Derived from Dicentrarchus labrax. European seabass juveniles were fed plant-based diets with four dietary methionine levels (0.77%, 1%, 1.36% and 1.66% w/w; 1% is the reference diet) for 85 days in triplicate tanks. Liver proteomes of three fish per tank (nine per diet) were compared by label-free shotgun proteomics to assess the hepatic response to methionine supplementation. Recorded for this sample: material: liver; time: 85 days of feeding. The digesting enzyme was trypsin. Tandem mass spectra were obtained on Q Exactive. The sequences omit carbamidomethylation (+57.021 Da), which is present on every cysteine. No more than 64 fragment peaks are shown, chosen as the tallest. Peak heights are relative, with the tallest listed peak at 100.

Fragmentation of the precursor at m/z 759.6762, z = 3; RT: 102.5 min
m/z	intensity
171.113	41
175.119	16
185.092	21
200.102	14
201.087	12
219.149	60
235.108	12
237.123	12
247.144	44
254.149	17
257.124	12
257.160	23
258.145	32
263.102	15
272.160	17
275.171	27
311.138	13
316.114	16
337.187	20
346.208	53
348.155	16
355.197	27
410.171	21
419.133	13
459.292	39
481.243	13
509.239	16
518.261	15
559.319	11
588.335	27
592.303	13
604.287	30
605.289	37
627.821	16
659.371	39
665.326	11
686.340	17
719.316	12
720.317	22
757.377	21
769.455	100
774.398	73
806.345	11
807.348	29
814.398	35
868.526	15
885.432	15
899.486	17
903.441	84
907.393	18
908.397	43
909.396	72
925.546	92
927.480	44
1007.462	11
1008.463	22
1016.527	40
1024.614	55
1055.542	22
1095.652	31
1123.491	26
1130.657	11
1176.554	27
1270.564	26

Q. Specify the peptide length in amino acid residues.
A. Peptide length = 20 residues.

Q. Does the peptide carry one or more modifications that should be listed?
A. No, none to report.

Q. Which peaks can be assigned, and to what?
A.
y2 275.171
y3 346.208
y4 459.292
y5 588.335
y6 659.371
y7 774.398
y8 903.441
y9 1016.527
y10 1176.554
b2 171.113
b3 272.160
y2-18 257.160
y2-17 258.145
y7-17 757.377
y8-18 885.432
b3-18 254.149
b4-18 355.197
b5-18 518.261
b6-18 665.326
int. EDA 316.114
int. SGNC 419.133

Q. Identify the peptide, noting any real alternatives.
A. GITTYFSGNCCLEDAELAQK (99%)